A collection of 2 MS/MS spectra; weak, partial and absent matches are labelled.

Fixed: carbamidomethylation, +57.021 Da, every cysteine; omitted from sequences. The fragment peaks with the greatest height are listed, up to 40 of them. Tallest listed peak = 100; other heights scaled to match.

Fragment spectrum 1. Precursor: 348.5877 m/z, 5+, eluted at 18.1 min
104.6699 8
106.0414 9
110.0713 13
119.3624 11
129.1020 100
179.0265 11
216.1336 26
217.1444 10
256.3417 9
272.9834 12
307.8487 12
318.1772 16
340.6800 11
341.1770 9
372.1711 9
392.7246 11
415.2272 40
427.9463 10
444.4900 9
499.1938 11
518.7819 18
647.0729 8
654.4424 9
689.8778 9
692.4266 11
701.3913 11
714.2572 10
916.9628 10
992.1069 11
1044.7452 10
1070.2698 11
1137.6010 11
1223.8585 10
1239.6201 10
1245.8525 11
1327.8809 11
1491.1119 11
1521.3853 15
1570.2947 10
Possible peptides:
1. SKIGSTEN[+0.9840]LKHQPGGGK - 80%
2. SKIGSTENLKHQ[+0.9840]PGGGK - 5%
Source protein: Microtubule-associated protein tau (MAPT, P10636) | Organism: Homo sapiens
Ions assigned for the first candidate: H immonium (110.0713) | y1-H2O+ (129.1020) | b2+ (216.1336) | y9+++ (307.8487) | y4+ (318.1772) | y7++ (340.6800) | y5+ (415.2272) | y10++ (518.7819)

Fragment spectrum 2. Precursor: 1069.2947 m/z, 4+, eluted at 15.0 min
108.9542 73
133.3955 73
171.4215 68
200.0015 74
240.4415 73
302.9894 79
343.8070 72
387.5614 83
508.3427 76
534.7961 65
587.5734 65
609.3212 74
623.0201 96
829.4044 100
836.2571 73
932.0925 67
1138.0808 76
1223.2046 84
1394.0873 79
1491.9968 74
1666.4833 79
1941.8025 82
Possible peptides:
1. PLPSSNIHRPKPSRPTPGNTSKQGDPSKNSM[+15.9949]TLDLNSSSK - 25%
2. EVAGTLSPHVETTFSTEPTGLVLSTVMDRVVAENITQTSR with an M+1 precursor - 25%
More than one peptide fits the precursor and some of the fragments.
Ions assigned for the first candidate: b8-NH3+ (829.4044)

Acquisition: The sample was prepared from Homo sapiens. Enzyme: trypsin. Tandem mass spectra were obtained on LTQ Orbitrap Velos by means of HCD fragmentation.